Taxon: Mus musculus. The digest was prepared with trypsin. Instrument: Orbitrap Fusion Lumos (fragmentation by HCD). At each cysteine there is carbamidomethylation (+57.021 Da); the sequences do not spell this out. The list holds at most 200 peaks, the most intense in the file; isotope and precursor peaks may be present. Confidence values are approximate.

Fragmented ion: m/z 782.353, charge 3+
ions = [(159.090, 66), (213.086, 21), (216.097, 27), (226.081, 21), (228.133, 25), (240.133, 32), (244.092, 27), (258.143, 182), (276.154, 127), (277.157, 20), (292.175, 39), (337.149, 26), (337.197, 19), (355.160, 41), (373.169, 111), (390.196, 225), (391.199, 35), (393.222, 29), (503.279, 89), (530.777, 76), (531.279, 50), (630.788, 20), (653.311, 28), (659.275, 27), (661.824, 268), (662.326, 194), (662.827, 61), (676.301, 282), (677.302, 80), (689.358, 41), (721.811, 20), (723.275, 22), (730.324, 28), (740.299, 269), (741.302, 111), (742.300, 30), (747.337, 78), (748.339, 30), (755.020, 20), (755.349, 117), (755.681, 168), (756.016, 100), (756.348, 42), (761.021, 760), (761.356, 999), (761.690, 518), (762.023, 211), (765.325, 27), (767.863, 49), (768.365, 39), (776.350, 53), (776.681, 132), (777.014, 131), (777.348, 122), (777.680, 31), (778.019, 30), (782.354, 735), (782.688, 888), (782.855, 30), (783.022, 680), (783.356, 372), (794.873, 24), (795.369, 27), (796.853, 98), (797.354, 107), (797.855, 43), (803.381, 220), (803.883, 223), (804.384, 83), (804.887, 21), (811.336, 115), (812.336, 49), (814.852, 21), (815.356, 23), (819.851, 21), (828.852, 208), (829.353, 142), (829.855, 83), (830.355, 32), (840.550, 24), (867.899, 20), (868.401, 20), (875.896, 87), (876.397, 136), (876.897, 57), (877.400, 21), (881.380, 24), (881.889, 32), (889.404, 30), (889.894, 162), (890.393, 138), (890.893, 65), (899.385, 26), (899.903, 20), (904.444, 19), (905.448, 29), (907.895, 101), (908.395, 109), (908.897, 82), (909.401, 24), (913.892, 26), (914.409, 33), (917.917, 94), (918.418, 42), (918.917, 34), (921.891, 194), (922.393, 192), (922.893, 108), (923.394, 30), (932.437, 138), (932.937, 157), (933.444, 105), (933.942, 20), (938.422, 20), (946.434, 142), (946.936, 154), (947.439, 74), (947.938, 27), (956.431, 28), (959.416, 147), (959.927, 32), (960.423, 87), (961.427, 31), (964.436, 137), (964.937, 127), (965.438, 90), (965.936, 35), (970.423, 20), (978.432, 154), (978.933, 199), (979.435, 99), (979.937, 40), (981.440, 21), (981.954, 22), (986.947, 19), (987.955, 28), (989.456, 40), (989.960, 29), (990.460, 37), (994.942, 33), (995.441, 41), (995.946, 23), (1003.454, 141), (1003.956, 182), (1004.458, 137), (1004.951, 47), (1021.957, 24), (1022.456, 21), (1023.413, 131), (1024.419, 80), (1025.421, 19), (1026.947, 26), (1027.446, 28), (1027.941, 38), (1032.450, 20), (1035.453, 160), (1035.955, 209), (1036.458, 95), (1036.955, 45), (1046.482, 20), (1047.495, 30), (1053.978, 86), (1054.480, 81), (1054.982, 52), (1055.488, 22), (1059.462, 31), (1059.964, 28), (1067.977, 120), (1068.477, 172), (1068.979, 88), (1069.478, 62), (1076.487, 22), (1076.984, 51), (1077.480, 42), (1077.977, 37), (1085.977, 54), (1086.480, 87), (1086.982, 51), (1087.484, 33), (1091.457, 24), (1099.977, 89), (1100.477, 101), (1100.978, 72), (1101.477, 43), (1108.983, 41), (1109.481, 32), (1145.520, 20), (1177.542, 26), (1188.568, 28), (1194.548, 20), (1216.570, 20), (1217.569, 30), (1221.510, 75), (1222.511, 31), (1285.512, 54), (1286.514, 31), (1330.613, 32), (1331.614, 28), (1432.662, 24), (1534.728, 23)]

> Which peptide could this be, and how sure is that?
RYTM(ox)GDAPDFDRSQWLNEK
P(correct): 0.99

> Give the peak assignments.
159.09,immonium W
213.09,int PD
216.10,int SQ
226.08,int NE-H2O
228.13,int LN
244.09,int NE
258.14,y2-H2O+
276.15,y2+
277.16,y2+ isotope
292.18,a2+
373.17,y3-NH3+
390.20,y3+
391.20,y3+ isotope
393.22,a3+
503.28,y4+
530.78,y8++
531.28,y8++ isotope
653.31,y10-NH3++
661.82,y10++
662.33,y10++ isotope
662.83,y10++ 2nd isotope
676.30,b6-CH4SO+
677.30,b6-CH4SO+ isotope
689.36,y5+
723.28,b6-NH3+
730.32,y18+++
740.30,b6+
741.30,b6+ isotope
742.30,b6+ 2nd isotope
747.34,b7-CH4SO+
748.34,b7-CH4SO+ isotope
761.02,prec-CH4SO+++
761.36,prec-CH4SO+++ isotope
761.69,prec-CH4SO+++ 2nd isotope
762.02,prec-CH4SO+++ 3rd isotope
767.86,y12++
768.37,y12++ isotope
776.35,prec-H2O+++
776.68,prec-NH3+++
777.01,prec-NH3+++ isotope
777.35,prec-NH3+++ 2nd isotope
777.68,prec-NH3+++ 3rd isotope
782.35,prec+++
782.69,prec+++ isotope
783.02,prec+++ 2nd isotope
783.36,prec+++ 3rd isotope
794.87,y13-NH3++
795.37,y13-NH3++ isotope
803.38,y13++
803.88,y13++ isotope
804.38,y13++ 2nd isotope
804.89,y13++ 3rd isotope
811.34,b7+
812.34,b7+ isotope
819.85,b14-H2O++
828.85,b14++
829.35,b14++ isotope
829.86,b14++ 2nd isotope
830.36,b14++ 3rd isotope
889.40,y15++
904.44,y7+
921.89,b15++
922.39,b15++ isotope
922.89,b15++ 2nd isotope
923.39,b15++ 3rd isotope
959.42,b9-CH4SO+
960.42,b9-CH4SO+ isotope
961.43,b9-CH4SO+ 2nd isotope
978.43,b16++
978.93,b16++ isotope
979.44,b16++ 2nd isotope
979.94,b16++ 3rd isotope
1023.41,b9+
1024.42,b9+ isotope
1025.42,b9+ 2nd isotope
1026.95,b17-NH3++
1027.45,b17-NH3++ isotope
1027.94,b17-NH3++ 2nd isotope
1035.45,b17++
1035.96,b17++ isotope
1036.46,b17++ 2nd isotope
1036.96,b17++ 3rd isotope
1085.98,y18-H2O++
1086.48,y18-H2O++ isotope
1086.98,y18-H2O++ 2nd isotope
1087.48,y18-H2O++ 3rd isotope
1091.46,b18-NH3++
1099.98,b18++
1100.48,b18++ isotope
1100.98,b18++ 2nd isotope
1101.48,b18++ 3rd isotope
1221.51,b11-CH4SO+
1222.51,b11-CH4SO+ isotope
1285.51,b11+
1286.51,b11+ isotope
1534.73,y12+